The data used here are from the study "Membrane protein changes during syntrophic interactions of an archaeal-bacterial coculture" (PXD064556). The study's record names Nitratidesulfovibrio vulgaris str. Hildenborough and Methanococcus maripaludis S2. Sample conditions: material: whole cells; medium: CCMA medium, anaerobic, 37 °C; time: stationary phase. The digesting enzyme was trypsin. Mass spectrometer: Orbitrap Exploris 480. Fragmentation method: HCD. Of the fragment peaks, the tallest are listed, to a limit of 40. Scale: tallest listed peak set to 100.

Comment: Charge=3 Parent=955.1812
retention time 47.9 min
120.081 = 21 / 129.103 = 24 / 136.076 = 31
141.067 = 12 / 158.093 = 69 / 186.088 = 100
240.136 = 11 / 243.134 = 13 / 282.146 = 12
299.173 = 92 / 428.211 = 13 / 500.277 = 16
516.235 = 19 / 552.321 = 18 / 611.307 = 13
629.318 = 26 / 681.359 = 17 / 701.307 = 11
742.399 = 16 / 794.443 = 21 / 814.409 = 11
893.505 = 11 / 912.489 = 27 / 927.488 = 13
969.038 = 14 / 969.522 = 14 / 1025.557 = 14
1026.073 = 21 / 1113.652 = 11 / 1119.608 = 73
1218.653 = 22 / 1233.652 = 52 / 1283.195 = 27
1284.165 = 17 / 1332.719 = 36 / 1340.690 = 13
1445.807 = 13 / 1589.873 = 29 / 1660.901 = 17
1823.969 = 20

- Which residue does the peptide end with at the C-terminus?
  K, that is, lysine.

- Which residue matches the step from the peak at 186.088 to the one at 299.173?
  Subtraction gives 113.085, which matches the residue mass of leucine or isoleucine (L/I) (113.084).

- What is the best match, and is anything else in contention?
  1. NAIESADILIYAGSLVNPEVLEYNKK (0.99)

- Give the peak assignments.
  186.088 is b2, 299.173 is b3, 1119.608 is y9, 158.093 is a2, 1233.652 is y10, 1332.719 is y11, 136.076 is imm. Y, 1589.873 is y14, 912.489 is y16^2+, 1283.195 is y23^2+, 129.103 is y1-H2O, 1218.653 is y22^2+, 794.443 is y6, 1823.969 is y16, 552.321 is y4, 681.359 is y5, 1660.901 is y15, 1025.557 is y18^2+, 969.038 is y17^2+, 1445.807 is y12, 243.134 is IE internal, 927.488 is b9, 428.211 is b4, 282.146 is b3-NH3, 893.505 is y7, 701.307 is b7, 814.409 is b8

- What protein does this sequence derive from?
  Precorrin-4 C11-methyltransferase (cbiF, Q6LWP7, Methanococcus maripaludis), residues 23 to 48.